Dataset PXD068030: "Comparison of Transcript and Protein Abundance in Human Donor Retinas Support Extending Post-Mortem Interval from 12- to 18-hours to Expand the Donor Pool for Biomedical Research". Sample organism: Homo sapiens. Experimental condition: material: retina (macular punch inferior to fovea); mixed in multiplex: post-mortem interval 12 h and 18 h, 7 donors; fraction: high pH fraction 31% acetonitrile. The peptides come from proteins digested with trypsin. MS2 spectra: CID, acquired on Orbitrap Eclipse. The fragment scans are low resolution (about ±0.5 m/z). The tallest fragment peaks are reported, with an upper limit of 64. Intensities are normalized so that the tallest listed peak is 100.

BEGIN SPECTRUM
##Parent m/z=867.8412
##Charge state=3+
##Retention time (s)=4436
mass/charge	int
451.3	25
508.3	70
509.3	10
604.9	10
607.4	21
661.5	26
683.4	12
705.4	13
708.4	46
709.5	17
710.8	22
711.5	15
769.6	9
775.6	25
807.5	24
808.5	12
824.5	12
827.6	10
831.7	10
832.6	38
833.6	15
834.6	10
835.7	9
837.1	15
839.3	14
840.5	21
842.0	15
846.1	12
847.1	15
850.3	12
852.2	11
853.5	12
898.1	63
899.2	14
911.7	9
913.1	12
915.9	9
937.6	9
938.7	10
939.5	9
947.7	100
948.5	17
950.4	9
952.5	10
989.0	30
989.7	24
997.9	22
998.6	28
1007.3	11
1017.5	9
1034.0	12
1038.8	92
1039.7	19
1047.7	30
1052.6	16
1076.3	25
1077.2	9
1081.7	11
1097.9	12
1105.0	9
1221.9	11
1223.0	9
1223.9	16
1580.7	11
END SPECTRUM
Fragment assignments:
y1 +K[+304.2071]	451.3
y2 +G	508.3
y3 +V	607.4
y4 +T	708.4
y5 +V	807.5
y7 +NM	1052.6
b5++	604.9
b6++ +L	661.5
b8++ +VE	775.6
b9++ +N	832.6
b10++ +M	898.1
b11++ +V	947.7
b13++ +TV	1047.7
b14++ +G	1076.3
b13-H2O++	1038.8
a2	824.5
y6 or b11-H2O++	938.7
y2 M+1	509.3
y5 M+1	808.5
First choice: [+304.2071]-K[+304.2071]DQVELVENMVTVGK[+304.2071] [secure, 99%]
Calculated mass: 2600.5029 Da; Mass error: -0.4 ppm; Share of listed intensity explained: 52%; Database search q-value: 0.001; Source protein: Adenosine 5'-monophosphoramidase HINT3 (HINT3, Q9NQE9); Protein positions: 101-115; Species: Homo sapiens; Neutral mass: 2600.502 Da; Order taken from the database: K1-E5, V7-E8